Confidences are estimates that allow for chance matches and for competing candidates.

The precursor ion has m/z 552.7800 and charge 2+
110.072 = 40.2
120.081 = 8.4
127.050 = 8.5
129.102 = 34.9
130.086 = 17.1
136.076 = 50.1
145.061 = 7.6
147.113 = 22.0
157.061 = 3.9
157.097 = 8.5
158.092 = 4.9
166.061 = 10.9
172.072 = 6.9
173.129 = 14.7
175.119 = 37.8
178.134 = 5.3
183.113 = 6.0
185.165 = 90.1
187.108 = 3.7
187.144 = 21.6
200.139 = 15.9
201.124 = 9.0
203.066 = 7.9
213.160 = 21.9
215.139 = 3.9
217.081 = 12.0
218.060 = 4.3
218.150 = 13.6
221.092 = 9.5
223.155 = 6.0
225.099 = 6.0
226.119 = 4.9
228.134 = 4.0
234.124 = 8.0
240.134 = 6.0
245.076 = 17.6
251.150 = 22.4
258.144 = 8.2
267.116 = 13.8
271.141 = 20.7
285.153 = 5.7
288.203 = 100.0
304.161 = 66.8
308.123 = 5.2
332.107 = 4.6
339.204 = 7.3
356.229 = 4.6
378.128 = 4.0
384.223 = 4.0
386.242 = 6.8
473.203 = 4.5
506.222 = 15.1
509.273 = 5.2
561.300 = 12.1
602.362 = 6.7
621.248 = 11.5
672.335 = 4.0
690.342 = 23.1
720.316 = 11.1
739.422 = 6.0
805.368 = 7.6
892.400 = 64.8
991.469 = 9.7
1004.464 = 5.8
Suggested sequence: IVSDESADIR, probability 0.99
Mods: none; Monoisotopic mass: 1103.5459 Da; Cleavages seen: 7 of 9; Observed mass: 1103.545 Da; Specificity: one end was not made by the enzyme
Peak identities: 288.203 (y2), 185.165 (a2), 892.400 (y8), 175.119 (y1), 690.342 (y6), 213.160 (b2), 561.300 (y5), 991.469 (y9), 805.368 (y7), 158.092 (y1-NH3), 332.107 (internal SDE), 672.335 (y6-H2O)

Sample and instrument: The study's record names Spodoptera frugiperda and Trichoplusia ni. Sample details: strain: Sf21; material: cells; extract: tryptic peptides, high pH reversed-phase prefractionated; method: MaxQuant Andromeda peak list, HCD FTMS. The digesting enzyme was trypsin. Peaks come from MaxQuant's processed lists, in which most multiply charged fragments are given as 1+.